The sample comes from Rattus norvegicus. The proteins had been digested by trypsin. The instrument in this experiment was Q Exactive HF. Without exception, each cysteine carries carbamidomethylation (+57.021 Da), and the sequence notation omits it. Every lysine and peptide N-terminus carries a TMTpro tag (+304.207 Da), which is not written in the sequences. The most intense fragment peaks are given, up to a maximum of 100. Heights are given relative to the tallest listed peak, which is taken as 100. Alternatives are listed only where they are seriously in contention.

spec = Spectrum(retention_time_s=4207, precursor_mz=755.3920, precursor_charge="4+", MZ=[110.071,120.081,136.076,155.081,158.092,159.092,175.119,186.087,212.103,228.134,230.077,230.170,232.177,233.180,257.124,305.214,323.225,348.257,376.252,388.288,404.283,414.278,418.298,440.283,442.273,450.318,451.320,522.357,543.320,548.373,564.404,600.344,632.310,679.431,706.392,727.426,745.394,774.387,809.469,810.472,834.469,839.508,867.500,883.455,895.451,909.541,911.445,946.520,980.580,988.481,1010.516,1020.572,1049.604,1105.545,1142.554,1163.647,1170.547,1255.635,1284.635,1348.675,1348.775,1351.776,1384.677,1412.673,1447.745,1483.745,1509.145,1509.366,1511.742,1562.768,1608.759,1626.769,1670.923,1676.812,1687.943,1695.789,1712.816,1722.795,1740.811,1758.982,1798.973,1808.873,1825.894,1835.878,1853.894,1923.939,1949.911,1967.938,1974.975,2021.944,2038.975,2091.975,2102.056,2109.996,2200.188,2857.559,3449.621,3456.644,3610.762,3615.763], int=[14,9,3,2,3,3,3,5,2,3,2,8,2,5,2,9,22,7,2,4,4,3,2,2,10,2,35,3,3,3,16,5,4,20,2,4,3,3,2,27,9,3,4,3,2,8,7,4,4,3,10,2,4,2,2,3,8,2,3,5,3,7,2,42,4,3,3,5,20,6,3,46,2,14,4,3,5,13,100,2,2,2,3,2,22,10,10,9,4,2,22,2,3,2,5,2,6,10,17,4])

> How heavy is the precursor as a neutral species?
Multiplying (m/z − 1.00728) by 4 gives a neutral mass of 3017.539 Da.

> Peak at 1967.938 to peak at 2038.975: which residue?
The difference is 71.037, which corresponds to alanine (A), residue mass 71.037.

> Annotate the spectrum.
1740.811 b13 | 1626.769 b12 | 1412.673 b10 | 451.320 y1 | 810.472 y4 | 2038.975 b16 | 1853.894 b14 | 1511.742 b11 | 679.431 y3 | 564.404 y2 | 1676.812 b13-64 | 110.071 Imm-H | 1722.795 b13-18 | 1010.516 b7 | 305.214 tag ion | 1967.938 b15 | 909.541 y5 | 1170.547 b8 | 911.445 b6 | 348.257 a1 | 1562.768 b12-64 | 1348.675 b10-64 | 1712.816 a13 | 186.087 int NA | 946.520 b7-64 | 1447.745 b11-64 | 980.580 y6 | 1974.975 b16-64 | 883.455 a6 | 774.387 b5 | 1608.759 b12-18 | 1483.745 a11 | 158.092 int NA-28 | 1825.894 a14 | 228.134 int NI | 230.077 int DN | 2021.944 b16-17 | 257.124 int NAA | 2109.996 b17 | 1384.677 a10 | 376.252 b1 | 1835.878 b14-18 | 1142.554 a8

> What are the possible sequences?
1) AGGM[Oxidation]HHVCIEVDNINAAVMDLK 0.99

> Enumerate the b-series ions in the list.
b1, b5, b6, b7, b8, b10, b11, b12, b13, b14, b15, b16 and b17.

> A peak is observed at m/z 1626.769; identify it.
The ion at m/z 1626.769 is b12, corresponding to the first 12 residues (AGGMHHVCIEVD), charge 1+.

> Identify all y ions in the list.
y1, y2, y3, y4, y5 and y6.

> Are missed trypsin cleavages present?
Zero missed sites.